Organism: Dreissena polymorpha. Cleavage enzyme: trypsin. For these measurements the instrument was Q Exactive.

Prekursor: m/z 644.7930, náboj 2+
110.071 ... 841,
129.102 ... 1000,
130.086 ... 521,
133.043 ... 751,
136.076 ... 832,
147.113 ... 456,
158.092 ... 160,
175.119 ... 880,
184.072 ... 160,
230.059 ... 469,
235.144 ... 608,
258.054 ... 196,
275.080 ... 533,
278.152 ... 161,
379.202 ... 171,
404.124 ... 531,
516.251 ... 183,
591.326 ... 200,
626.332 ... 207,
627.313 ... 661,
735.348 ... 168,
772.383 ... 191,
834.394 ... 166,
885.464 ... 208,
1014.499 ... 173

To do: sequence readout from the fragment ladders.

The neutral mass calculated from the precursor m/z 644.7930 and charge 2+ is 1287.571 Da.

The y series is read from the C-terminus and starts from water plus a proton (19.018):
y1 147.113: +128.095 = K
y2 278.152: +131.039 = M
y3 379.202: +101.050 = T
y4 516.251: +137.049 = H
y6 772.383: +256.132 = tentatively Q + Q
y7 885.464: +113.081 = L/I
y8 1014.499: +129.035 = E
Last y ion to MH+: 274.08 = perhaps C(+57.02) + N (order unknown)

b ladder, starting at 1.007 for a proton, read from the N-terminus:
b2 275.080: +274.073 = perhaps C(+57.02) + N (order unknown)
b3 404.124: +129.044 = E

Combined: [gap 274.073]EL[gap 256.132]HTMK. These steps give only the mass of each gap. L stands for leucine or isoleucine, which have the same mass.

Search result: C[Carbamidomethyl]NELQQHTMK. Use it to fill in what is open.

274.073 Da is C[Carbamidomethyl]N, whose residues add up to 274.074.
256.132 Da is QQ, whose residues add up to 256.117.
Whole peptide: calculated 1287.570 Da, measured 1287.571.

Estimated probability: 0.99
Fragment ions:
Imm-H	110.071
y1-H2O	129.102
y1-NH3	130.086
a1	133.043
y1	147.113
b2-NH3	258.054
b2	275.080
y2	278.152
y3	379.202
b3	404.124
y4	516.251
y6	772.383
y7	885.464
y8	1014.499